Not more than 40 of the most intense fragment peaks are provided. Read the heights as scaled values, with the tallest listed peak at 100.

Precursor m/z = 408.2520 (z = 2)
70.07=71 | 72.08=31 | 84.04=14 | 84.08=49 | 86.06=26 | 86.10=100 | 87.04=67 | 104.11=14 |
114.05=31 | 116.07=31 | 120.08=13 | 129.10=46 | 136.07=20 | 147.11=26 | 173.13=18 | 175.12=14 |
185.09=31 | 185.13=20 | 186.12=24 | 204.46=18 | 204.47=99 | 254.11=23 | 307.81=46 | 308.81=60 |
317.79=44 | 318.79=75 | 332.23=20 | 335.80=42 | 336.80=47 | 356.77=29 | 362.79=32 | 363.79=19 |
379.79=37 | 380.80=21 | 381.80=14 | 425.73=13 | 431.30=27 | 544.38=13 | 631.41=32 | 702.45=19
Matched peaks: 147.11 = y1 +K | 332.23 = y3 +GK | 431.30 = y4 +V | 544.38 = y5 +L | 631.41 = y6 +S | 702.45 = y7 +A | 114.05 = b1 +(+42.01)-A | 185.09 = b2 +A | 129.10 = y1-H2O | 254.11 = b3-H2O | 86.06 = a1 | 72.08 = V immonium | 84.08 = K-NH3 immonium | 86.10 = L/I immonium
Candidates, best first: {"(+42.01)-AASLVGKK": "near certain"}
Mods: acetylation on the N-terminus
Cleavages seen: 6 of 7
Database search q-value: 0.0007
Protein: Inosine triphosphate pyrophosphatase (Itpa, Q9D892)

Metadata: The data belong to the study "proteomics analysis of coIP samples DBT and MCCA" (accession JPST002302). Source species: Mus musculus. Sample conditions: treatment: anti-DBT antibody pull-down. Protein cleavage by trypsin. Setup: Q Exactive, HCD.